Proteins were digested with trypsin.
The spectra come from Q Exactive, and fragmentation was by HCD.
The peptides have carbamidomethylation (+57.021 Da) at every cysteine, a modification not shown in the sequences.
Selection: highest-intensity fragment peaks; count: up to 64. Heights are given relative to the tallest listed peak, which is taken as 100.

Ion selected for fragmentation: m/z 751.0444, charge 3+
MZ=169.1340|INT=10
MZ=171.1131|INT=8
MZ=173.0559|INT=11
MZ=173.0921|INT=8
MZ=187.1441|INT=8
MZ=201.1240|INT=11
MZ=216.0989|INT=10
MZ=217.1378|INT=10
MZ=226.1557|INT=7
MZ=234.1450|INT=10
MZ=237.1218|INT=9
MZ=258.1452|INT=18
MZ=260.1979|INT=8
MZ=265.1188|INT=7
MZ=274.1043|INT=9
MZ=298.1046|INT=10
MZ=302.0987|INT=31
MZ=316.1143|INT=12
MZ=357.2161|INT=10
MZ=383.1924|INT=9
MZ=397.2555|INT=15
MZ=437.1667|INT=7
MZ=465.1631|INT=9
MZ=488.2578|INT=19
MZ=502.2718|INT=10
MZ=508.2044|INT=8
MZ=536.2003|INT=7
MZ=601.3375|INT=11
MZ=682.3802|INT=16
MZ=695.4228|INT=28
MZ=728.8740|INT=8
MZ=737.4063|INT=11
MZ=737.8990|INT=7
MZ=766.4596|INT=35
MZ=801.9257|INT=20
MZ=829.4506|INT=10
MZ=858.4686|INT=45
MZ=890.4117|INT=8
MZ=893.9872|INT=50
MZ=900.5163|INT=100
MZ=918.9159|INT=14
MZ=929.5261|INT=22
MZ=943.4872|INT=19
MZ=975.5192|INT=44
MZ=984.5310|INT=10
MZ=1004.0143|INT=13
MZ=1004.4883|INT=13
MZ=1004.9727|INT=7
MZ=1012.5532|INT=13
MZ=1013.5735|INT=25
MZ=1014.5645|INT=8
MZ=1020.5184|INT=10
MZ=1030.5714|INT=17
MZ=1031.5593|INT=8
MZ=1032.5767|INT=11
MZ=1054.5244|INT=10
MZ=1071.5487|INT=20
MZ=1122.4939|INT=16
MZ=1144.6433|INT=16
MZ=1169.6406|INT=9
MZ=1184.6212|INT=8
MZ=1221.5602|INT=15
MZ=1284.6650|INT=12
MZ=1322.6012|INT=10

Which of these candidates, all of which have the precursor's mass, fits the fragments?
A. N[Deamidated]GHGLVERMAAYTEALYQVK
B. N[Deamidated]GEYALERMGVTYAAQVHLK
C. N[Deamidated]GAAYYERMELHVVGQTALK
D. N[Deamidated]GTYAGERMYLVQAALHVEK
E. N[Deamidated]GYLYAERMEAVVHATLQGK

Choice B, N[Deamidated]GEYALERMGVTYAAQVHLK.

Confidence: secure
Explained peaks: {"b2": 173.0559, "int(VT)": 201.1240, "int(TY-CO)": 237.1218, "int(GVT)": 258.1452, "y2": 260.1979, "int(TY)": 265.1188, "a3": 274.1043, "b3": 302.0987, "y3": 397.2555, "a4": 437.1667, "b4": 465.1631, "a5": 508.2044, "b5": 536.2003, "y6": 695.4228, "y13²⁺": 737.4063, "y7": 766.4596, "y14²⁺": 801.9257, "y15²⁺": 858.4686, "y16²⁺": 893.9872, "y8": 929.5261, "y17²⁺": 975.5192, "y9-H2O": 1012.5532, "y9": 1030.5714, "b10": 1122.4939, "y11-NH3": 1169.6406, "b11": 1221.5602, "b12": 1322.6012}